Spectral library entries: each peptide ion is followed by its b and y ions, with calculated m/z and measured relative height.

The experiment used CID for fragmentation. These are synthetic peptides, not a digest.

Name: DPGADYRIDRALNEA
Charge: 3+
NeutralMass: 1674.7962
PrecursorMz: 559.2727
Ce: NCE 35
moz: [213.087, 270.108, 341.146, 388.172, 456.173, 502.228, 610.823, 668.336, 672.339, 673.363, 703.855, 729.360, 732.365, 780.892, 793.882]
int: [4, 4, 8, 1, 15, 1, 44, 18, 2, 2, 10, 7, 100, 2, 16]
label: ["b2+", "b3+", "b4+", "b7++", "b5+", "b9++", "y10++", "y11++", "b12++", "y6+", "y12++", "b13++", "y13++", "y14++", "b14++"]

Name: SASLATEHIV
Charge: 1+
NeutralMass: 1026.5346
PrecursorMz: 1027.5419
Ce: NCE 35
moz: [368.229, 497.272, 598.320, 660.320, 669.357, 782.441, 797.379, 869.473, 910.463]
int: [5, 2, 3, 1, 2, 2, 42, 4, 100]
label: ["y3+", "y4+", "y5+", "b7+", "y6+", "y7+", "b8+", "y8+", "b9+"]

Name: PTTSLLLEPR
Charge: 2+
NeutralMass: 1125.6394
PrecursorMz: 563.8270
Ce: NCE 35
moz: [175.119, 199.108, 272.172, 300.155, 314.195, 370.737, 387.187, 401.214, 414.253, 464.777, 500.271, 514.298, 515.301, 613.356, 627.382, 726.440, 740.466, 827.499, 855.482, 928.546, 952.535, 1029.594]
int: [6, 12, 82, 9, 2, 6, 14, 58, 3, 30, 46, 91, 67, 42, 100, 30, 34, 35, 38, 64, 5, 22]
label: ["y1+", "b2+", "y2+", "b3+", "y5++", "y6++", "b4+", "y3+", "y7++", "y8++", "b5+", "y4+", "y9++", "b6+", "y5+", "b7+", "y6+", "y7+", "b8+", "y8+", "b9+", "y9+"]

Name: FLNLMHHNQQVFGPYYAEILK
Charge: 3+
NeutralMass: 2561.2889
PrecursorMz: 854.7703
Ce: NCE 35
moz: [260.197, 261.160, 373.281, 375.203, 488.287, 498.774, 502.324, 504.248, 527.284, 568.277, 573.361, 600.819, 619.327, 632.306, 650.353, 681.840, 714.382, 736.424, 755.375, 756.386, 778.411, 783.885, 832.412, 835.433, 893.445, 899.487, 903.962, 913.943, 972.492, 995.475, 996.540, 1007.488, 1030.994, 1038.012, 1053.562, 1094.554, 1095.515, 1135.547, 1151.576, 1200.630, 1208.599, 1263.605, 1299.698, 1362.674, 1427.757, 1566.763]
int: [2, 2, 2, 7, 3, 11, 5, 3, 3, 15, 5, 4, 4, 100, 4, 73, 3, 6, 57, 17, 3, 62, 7, 3, 5, 3, 9, 3, 15, 4, 48, 6, 4, 15, 68, 9, 24, 7, 30, 97, 11, 3, 20, 5, 4, 2]
label: ["y2+", "b2+", "y3+", "b3+", "b4+", "y8++", "y4+", "b8++", "y9++", "b9++", "y5+", "y10++", "b5+", "b10++", "y11++", "b11++", "y12++", "y6+", "b12++", "b6+", "y13++", "b13++", "b14++", "y14++", "b7+", "y7+", "y15++", "b15++", "y16++", "b16++", "y8+", "b8+", "b17++", "y17++", "y9+", "y18++", "b18++", "b9+", "y19++", "y10+", "b20++", "b10+", "y11+", "b11+", "y12+", "b13+"]

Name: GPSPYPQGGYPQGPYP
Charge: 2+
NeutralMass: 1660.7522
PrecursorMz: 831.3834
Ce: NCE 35
moz: [376.187, 433.208, 502.230, 561.267, 599.282, 658.320, 727.341, 784.362, 821.383, 841.384, 878.404, 935.426, 1004.447, 1063.484, 1101.500, 1160.537, 1229.559, 1286.580, 1420.653, 1546.696]
int: [2, 9, 41, 2, 1, 100, 13, 9, 12, 4, 5, 13, 98, 2, 2, 62, 21, 6, 1, 8]
label: ["y3+", "y4+", "b5+", "y5+", "b6+", "y6+", "b7+", "b8+", "y7+", "b9+", "y8+", "y9+", "b10+", "y10+", "b11+", "y11+", "b12+", "b13+", "y13+", "b15+"]

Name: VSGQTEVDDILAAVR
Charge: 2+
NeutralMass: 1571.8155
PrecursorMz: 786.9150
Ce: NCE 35
moz: [244.129, 345.224, 372.188, 416.262, 529.346, 601.325, 602.278, 642.430, 665.354, 693.865, 701.346, 737.381, 757.457, 816.373, 872.484, 931.400, 971.552, 1044.484, 1100.595, 1157.568, 1201.642, 1228.606, 1299.643, 1329.701, 1398.711]
int: [6, 12, 19, 25, 38, 19, 12, 19, 31, 31, 62, 81, 31, 12, 100, 6, 88, 31, 56, 25, 50, 19, 12, 12, 12]
label: ["b3+", "y3+", "b4+", "y4+", "y5+", "y11++", "b6+", "y6+", "y12++", "y13++", "b7+", "y14++", "y7+", "b8+", "y8+", "b9+", "y9+", "b10+", "y10+", "b11+", "y11+", "b12+", "b13+", "y12+", "b14+"]

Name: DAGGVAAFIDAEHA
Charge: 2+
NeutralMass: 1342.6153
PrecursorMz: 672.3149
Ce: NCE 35
moz: [244.093, 301.114, 356.156, 400.183, 427.194, 471.220, 522.261, 542.257, 550.772, 579.283, 614.801, 655.305, 689.325, 802.409, 873.410, 944.447, 1043.516, 1100.537, 1157.559]
int: [1, 13, 3, 33, 2, 18, 1, 25, 3, 13, 4, 21, 12, 45, 47, 100, 6, 3, 2]
label: ["b3+", "b4+", "y3+", "b5+", "y4+", "b6+", "y10++", "b7+", "y11++", "y12++", "y13++", "y6+", "b8+", "b9+", "y8+", "y9+", "y10+", "y11+", "y12+"]

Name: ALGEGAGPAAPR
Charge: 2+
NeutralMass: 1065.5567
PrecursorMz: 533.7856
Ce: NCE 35
moz: [175.119, 185.128, 242.150, 272.172, 343.209, 348.693, 371.193, 413.214, 414.246, 428.214, 441.725, 498.267, 499.251, 511.299, 556.273, 568.320, 639.357, 696.379, 724.362, 795.400, 825.421, 882.443]
int: [4, 9, 5, 66, 26, 2, 19, 3, 2, 5, 47, 6, 35, 49, 12, 100, 22, 72, 12, 46, 7, 38]
label: ["y1+", "b2+", "b3+", "y2+", "y3+", "y8++", "b4+", "y9++", "y4+", "b5+", "y10++", "y11++", "b6+", "y5+", "b7+", "y6+", "y7+", "y8+", "b9+", "b10+", "y9+", "y10+"]

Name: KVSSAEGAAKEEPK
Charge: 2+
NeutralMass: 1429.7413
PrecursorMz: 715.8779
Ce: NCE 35
moz: [228.171, 244.166, 315.203, 373.208, 473.272, 502.251, 515.264, 529.777, 558.780, 594.299, 602.314, 630.346, 642.825, 651.830, 659.336, 701.383, 730.373, 772.420, 801.410, 829.441, 929.505, 958.484, 1029.521, 1058.548, 1116.553, 1187.590, 1203.585, 1284.643, 1302.654]
int: [2, 31, 3, 5, 7, 11, 3, 1, 2, 9, 81, 11, 9, 83, 5, 26, 9, 7, 14, 45, 15, 32, 13, 14, 13, 100, 51, 2, 14]
label: ["b2+", "y2+", "b3+", "y3+", "b5+", "y4+", "y10++", "b11++", "y11++", "b12++", "b6+", "y5+", "b13++", "y13++", "b7+", "y6+", "b8+", "y7+", "b9+", "y8+", "b10+", "y9+", "y10+", "b11+", "y11+", "b12+", "y12+", "b13+", "y13+"]

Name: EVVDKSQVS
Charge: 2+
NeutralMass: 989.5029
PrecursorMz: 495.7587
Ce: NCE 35
moz: [205.118, 229.118, 328.187, 333.177, 381.703, 393.703, 420.209, 431.237, 443.214, 548.304, 571.309, 658.341, 663.331, 762.399, 786.399, 885.468]
int: [26, 23, 9, 3, 51, 6, 71, 3, 100, 17, 6, 3, 54, 66, 17, 9]
label: ["y2+", "b2+", "b3+", "y3+", "y7++", "b7++", "y4+", "y8++", "b4+", "y5+", "b5+", "b6+", "y6+", "y7+", "b7+", "b8+"]

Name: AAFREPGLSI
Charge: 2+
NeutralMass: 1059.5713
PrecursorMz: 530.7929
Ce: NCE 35
moz: [219.134, 332.218, 421.730, 446.251, 459.756, 465.246, 486.292, 495.274, 575.294, 615.335, 672.346, 729.368, 771.436, 842.452, 918.504, 929.484]
int: [37, 1, 13, 6, 22, 100, 27, 3, 27, 3, 2, 4, 7, 80, 8, 10]
label: ["y2+", "y3+", "b8++", "b4+", "y8++", "b9++", "y5+", "y9++", "b5+", "y6+", "b6+", "b7+", "y7+", "b8+", "y8+", "b9+"]